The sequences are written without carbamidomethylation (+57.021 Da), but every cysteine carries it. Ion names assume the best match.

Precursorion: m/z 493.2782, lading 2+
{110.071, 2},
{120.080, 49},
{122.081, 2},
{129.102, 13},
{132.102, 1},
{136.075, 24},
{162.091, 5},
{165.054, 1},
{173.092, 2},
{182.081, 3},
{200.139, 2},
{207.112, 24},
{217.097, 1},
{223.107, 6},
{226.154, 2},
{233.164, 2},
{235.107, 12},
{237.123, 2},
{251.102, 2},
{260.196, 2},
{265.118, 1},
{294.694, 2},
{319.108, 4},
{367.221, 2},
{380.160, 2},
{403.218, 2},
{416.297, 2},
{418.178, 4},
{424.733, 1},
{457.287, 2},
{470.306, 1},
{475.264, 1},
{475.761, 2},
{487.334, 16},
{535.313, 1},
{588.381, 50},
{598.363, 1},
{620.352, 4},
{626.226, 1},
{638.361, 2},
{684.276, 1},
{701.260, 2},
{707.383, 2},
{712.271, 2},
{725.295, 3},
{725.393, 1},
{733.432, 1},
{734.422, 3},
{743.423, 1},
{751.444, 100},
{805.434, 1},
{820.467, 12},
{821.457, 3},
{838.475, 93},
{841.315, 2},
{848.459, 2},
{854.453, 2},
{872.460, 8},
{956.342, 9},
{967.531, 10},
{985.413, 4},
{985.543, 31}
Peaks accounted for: y1 +L = 132.102, y2 +K = 260.196, y3 +R = 416.297, y4 +A = 487.334, y5 +T = 588.381, y5++ = 294.694, y6 +Y = 751.444, y7 +S = 838.475, b2 +FS = 235.107, b7 = 854.453, y4-NH3 = 470.306, y6-H2O = 733.432, y6-NH3 = 734.422, y6-H2O++ = 367.221, y7-H2O = 820.467, b2-H2O = 217.097, b3-H2O = 380.160, a2 = 207.112, parent = 985.543, int. TA = 173.092, int. SY-CO = 223.107, int. YT-CO = 237.123, int. SY = 251.102, int. YT = 265.118, int. TARK = 457.287, imm. F = 120.080, imm. Y = 136.075
Putative peptide: FSYTARKL
Reliability: 0.99
Molecular formula: C46H72N12O12
Calculated mass: 984.5393 Da
Precursor mass error: +2.6 ppm
Bond coverage: 7 of 7
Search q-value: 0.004

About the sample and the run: Experimental condition: organism: Homo sapiens infected with Mycobacterium bovis BCG; strain: THP-1; material: macrophage-like cells (PMA-differentiated); treatment: infection with BCG-GFP; extract: HLA class I-bound peptides (W6/32 immunoprecipitation); fraction: pooled odd HPLC fractions. No digest: the peptides were measured without adding a protease. The mass spectrometer used for acquisition was Orbitrap Fusion Lumos.